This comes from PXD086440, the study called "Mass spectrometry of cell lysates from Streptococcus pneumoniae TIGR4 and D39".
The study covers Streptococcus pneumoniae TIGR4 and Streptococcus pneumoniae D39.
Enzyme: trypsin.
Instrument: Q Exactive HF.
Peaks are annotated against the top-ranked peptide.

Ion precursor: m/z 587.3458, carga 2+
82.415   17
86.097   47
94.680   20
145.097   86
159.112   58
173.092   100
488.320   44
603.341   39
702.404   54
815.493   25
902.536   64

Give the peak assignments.
y4	488.320
y5 +D	603.341
y6 +V	702.404
y7 +L	815.493
y8 +S	902.536
b2 +TA	173.092
a2	145.097
imm. L/I	86.097

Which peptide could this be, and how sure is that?
TAVSLVDILSR
Probability correct: 99%

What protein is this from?
Type I restriction-modification system, R subunit, putative (SPD_0784, A0A0H2ZP49, Streptococcus pneumoniae), residues 381 to 391.

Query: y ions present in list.
y4, y5, y6, y7 and y8.

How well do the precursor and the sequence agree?
The m/z should be 587.3455 in theory, so the error is +0.5 ppm.